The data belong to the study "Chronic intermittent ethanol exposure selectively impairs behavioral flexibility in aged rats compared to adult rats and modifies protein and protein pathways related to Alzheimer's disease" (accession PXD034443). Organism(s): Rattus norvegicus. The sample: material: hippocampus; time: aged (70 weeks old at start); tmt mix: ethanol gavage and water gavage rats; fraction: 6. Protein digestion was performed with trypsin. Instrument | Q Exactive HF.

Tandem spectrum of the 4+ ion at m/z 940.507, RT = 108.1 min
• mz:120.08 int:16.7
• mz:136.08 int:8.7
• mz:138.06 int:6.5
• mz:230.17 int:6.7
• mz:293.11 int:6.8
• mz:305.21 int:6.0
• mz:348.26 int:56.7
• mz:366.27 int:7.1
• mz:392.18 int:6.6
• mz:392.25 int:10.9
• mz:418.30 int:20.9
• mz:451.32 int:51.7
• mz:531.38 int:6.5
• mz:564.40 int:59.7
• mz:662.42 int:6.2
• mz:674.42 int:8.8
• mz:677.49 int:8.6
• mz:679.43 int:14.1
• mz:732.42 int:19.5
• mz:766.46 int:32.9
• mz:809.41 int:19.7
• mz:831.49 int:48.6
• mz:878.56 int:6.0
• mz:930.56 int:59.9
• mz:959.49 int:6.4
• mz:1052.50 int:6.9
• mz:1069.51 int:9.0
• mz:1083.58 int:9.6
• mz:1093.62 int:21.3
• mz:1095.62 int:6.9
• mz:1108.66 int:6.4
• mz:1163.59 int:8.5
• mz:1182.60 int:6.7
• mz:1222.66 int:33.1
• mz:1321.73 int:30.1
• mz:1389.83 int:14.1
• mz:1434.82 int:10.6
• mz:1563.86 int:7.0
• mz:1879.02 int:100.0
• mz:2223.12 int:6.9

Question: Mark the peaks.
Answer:
y1	451.32
y2	564.40
y3	677.49
y5	878.56
y7	1108.66
y10	1389.83
b4	732.42
b5	831.49
b6	930.56
b7	1093.62
b8	1222.66
b9	1321.73
b10	1434.82
b11	1563.86
b17	2223.12
a1	392.25
int. YE	293.11
int. VYE	392.18
F immonium	120.08
Y immonium	136.08
cleaved tag	305.21

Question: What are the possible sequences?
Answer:
1) (tmtpro)-DNVVVVYEVLEEMLDNGFPLATESNILK(tmtpro)	firm

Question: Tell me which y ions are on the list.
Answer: y1, y2, y3, y5, y7 and y10.

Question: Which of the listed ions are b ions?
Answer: b4, b5, b6, b7, b8, b9, b10, b11 and b17.